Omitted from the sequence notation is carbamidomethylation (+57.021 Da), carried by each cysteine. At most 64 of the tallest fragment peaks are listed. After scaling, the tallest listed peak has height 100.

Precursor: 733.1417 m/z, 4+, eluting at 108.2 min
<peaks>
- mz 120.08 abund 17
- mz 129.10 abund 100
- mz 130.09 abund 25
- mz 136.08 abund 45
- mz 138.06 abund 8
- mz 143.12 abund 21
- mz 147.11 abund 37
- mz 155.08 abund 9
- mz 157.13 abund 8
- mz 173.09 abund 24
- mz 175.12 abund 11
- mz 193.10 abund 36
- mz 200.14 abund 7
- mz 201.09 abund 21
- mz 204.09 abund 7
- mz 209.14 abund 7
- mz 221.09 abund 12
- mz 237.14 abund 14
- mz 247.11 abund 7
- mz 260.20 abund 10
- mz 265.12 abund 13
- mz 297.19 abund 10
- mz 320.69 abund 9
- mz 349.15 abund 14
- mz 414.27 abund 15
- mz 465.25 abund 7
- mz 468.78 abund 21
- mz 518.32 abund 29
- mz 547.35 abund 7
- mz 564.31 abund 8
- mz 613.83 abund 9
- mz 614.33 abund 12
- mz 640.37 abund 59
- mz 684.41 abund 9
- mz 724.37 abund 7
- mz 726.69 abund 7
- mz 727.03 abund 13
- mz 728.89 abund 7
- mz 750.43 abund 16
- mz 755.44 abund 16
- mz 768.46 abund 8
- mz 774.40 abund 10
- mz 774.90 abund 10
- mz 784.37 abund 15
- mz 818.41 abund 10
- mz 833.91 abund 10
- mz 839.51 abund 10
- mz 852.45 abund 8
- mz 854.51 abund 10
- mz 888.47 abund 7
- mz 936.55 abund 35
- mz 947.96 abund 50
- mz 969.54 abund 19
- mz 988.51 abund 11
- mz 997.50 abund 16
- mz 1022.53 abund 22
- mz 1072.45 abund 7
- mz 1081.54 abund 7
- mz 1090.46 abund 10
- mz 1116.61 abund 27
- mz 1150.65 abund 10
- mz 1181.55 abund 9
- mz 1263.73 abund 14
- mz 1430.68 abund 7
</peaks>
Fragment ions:
| m/z | ion |
|---|---|
| 147.11 | y1 +K |
| 260.20 | y2 +L |
| 414.27 | y4 +GP |
| 640.37 | y6 +PE |
| 320.69 | y6^2+ |
| 768.46 | y7 +K |
| 839.51 | y8 +A |
| 936.55 | y9 +P |
| 468.78 | y9^2+ |
| 518.32 | y10^2+ +V |
| 1150.65 | y11 +D |
| 1263.73 | y12 +L |
| 750.43 | y14^2+ +HV |
| 201.09 | b2 +AE |
| 1090.46 | b11 |
| 1430.68 | b14 +IQV |
| 784.37 | b15^2+ +H |
| 833.91 | b16^2+ +V |
| 947.96 | b18^2+ +LD |
| 997.50 | b19^2+ +V |
| 1081.54 | b21^2+ +PA |
| 129.10 | y1-H2O |
| 130.09 | y1-NH3 |
| 1072.45 | b11-H2O |
| 173.09 | a2 |
| 728.89 | precursor-NH3^4+ |
| 155.08 | int GP |
| 200.14 | int AK |
| 209.14 | int VH-CO |
| 237.14 | int VH |
| 297.19 | int PAK |
| 465.25 | int HVLD |
Proposed peptide: AENSSGKDEATIQVHVLDVPAKPEGPLK
Probability correct: 0.99
Molecular formula: C127H209N35O44
Bond coverage: 14 of 27

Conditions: Origin (species): Bombyx mori. Sample details: extract: HILIC glycopeptide enrichment, trypsin in-solution digest. Enzyme used for proteolysis: trypsin. Fragment spectra were generated by HCD and measured on Q Exactive HF.